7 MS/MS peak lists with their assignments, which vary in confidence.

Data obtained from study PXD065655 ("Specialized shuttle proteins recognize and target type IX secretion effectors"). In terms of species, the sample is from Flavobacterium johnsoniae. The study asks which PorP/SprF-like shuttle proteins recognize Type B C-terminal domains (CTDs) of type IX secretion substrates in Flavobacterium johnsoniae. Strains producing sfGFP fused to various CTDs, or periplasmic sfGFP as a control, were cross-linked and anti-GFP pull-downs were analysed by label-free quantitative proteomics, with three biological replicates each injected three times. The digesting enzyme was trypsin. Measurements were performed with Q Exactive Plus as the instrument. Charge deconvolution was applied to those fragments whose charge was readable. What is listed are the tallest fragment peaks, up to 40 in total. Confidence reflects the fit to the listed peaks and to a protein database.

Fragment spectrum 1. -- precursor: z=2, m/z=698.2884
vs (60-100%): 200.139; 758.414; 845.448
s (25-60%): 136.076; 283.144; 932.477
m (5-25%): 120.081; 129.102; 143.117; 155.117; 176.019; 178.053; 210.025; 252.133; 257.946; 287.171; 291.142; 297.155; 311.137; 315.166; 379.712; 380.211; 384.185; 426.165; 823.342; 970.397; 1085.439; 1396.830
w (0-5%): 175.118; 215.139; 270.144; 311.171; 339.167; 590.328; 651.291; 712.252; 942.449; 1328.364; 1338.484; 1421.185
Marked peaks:
| m/z | ion |
|---|---|
| 120.081 | Imm-F |
| 129.102 | y1-H2O |
| 136.076 | Imm-Y |
| 283.144 | a2 |
| 311.137 | b2 |
| 426.165 | b3 |
| 651.291 | y6 |
| 823.342 | y8 |
| 970.397 | y9 |
| 1085.439 | y10 |
Peptide: YFDFGDSE[Carbamidomethyl]SGSK (confidence 35%)

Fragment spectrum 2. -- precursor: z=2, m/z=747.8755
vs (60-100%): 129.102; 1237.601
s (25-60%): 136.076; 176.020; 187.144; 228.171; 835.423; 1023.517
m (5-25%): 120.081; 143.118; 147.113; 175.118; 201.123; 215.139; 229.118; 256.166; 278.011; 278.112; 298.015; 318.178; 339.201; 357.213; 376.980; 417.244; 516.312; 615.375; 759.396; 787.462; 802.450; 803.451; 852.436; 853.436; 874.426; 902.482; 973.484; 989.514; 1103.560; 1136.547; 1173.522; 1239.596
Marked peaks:
| m/z | ion |
|---|---|
| 129.102 | y1-H2O |
| 136.076 | Imm-Y |
| 147.113 | y1 |
| 201.123 | a2 |
| 229.118 | b2 |
| 256.166 | int(VVG) |
| 318.178 | y3 |
| 417.244 | y4 |
| 516.312 | y5 |
| 615.375 | y6 |
| 787.462 | y8 |
| 902.482 | y9 |
| 989.514 | y10 |
| 1103.560 | y11 |
Peptide: LDYNSS[Formyl]ATVVVGNK (confidence 85%)

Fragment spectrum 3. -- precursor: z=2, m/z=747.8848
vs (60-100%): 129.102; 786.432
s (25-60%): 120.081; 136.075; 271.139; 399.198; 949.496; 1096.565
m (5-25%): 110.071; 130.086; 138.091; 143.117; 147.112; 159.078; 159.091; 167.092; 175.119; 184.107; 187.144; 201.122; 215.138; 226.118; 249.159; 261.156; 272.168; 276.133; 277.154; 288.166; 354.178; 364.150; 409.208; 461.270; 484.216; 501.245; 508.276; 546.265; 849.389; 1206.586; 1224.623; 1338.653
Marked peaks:
| m/z | ion |
|---|---|
| 120.081 | Imm-F |
| 129.102 | a1 |
| 130.086 | y1-NH3 |
| 136.075 | Imm-Y |
| 147.112 | y1 |
| 187.144 | int(IT-CO) |
| 201.122 | int(TV) |
| 215.138 | int(IT) |
| 261.156 | y2 |
| 271.139 | b2 |
| 276.133 | int(QF) |
| 399.198 | b3 |
| 461.270 | y4 |
| 546.265 | b4 |
| 786.432 | y7 |
| 949.496 | y8 |
| 1096.565 | y9 |
| 1224.623 | y10 |
Peptide: [Carbamidomethyl]-VNQFYPDITVNK (confidence 70%)

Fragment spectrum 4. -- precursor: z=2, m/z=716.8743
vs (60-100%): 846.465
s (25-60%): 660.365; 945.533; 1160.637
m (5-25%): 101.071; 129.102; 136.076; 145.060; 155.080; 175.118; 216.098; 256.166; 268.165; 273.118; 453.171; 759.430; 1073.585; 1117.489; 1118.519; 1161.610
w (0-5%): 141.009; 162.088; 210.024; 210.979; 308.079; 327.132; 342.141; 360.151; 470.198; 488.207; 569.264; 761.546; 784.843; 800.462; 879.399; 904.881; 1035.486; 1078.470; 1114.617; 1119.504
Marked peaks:
| m/z | ion |
|---|---|
| 101.071 | Imm-Q |
| 145.060 | b2 |
| 175.118 | y1 |
| 216.098 | int(QS) |
| 273.118 | b3 |
| 342.141 | b4-H2O |
| 360.151 | b4 |
| 470.198 | b5-H2O |
| 488.207 | b5 |
| 569.264 | b6-H2O |
| 660.365 | y6 |
| 759.430 | y7 |
| 846.465 | y8 |
| 945.533 | y9 |
| 1073.585 | y10 |
Peptide: SGQSQVSVS[Formyl]LSGIR (confidence 45%) or SGQSQVSVSLS[Formyl]GIR (confidence 45%)
The doubt is over which residue is modified.

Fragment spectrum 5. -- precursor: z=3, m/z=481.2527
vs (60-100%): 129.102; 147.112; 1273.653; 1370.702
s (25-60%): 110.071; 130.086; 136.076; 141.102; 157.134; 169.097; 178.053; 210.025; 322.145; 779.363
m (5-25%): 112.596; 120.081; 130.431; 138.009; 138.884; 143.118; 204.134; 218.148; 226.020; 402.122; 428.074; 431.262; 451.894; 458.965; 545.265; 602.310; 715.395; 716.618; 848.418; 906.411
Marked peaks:
| m/z | ion |
|---|---|
| 110.071 | Imm-H |
| 129.102 | y1-H2O |
| 130.086 | y1-NH3 |
| 136.076 | Imm-Y |
| 141.102 | a2 |
| 147.112 | y1 |
| 169.097 | b2 |
| 218.148 | y2 |
| 545.265 | y9++ |
| 1273.653 | y11 |
| 1370.702 | y12 |
Peptide: APALTNH[Carbamidomethyl]AEYVAK (confidence 20%) or APALTNHAE[Carbamidomethyl]YVAK (confidence 20%)
The doubt is over which residue is modified.

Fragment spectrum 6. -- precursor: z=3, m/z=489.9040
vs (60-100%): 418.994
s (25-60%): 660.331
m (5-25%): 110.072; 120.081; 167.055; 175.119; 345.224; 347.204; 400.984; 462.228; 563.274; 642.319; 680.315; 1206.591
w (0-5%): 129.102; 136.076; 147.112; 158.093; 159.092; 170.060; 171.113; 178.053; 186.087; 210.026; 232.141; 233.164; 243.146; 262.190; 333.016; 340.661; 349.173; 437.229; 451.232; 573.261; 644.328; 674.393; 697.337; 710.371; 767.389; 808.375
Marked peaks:
| m/z | ion |
|---|---|
| 110.072 | Imm-H |
| 158.093 | y1-NH3 |
| 159.092 | Imm-W |
| 175.119 | y1 |
| 340.661 | b6++ |
| 347.204 | y3 |
| 437.229 | b3 |
| 462.228 | y4 |
| 563.274 | y5 |
| 642.319 | y6-H2O |
| 660.331 | y6 |
| 680.315 | b6 |
| 808.375 | b7 |
Peptide: WLHN[Deamidated]GAQPTDTAR (confidence 95%)

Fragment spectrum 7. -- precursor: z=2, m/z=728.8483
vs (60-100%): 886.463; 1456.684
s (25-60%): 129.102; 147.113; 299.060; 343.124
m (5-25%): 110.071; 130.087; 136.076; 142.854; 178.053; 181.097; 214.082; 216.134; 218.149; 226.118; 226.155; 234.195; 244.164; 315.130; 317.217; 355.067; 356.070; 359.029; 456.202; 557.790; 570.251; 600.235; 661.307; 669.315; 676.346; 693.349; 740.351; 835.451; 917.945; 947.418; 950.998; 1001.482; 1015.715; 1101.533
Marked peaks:
| m/z | ion |
|---|---|
| 129.102 | y1-H2O |
| 130.087 | y1-NH3 |
| 147.113 | y1 |
| 214.082 | b2 |
| 218.149 | y2 |
| 226.155 | int(PK) |
| 315.130 | a3 |
| 317.217 | y3 |
| 343.124 | b3 |
| 456.202 | b4 |
| 557.790 | y10++ |
| 570.251 | int(PKNDD) |
| 661.307 | y6 |
| 669.315 | int(PKNDDV) |
| 886.463 | y8 |
| 1001.482 | y9 |
| 1456.684 | prec |
Peptide: [Formyl]-ANELDPKNDDVAK (confidence 90%)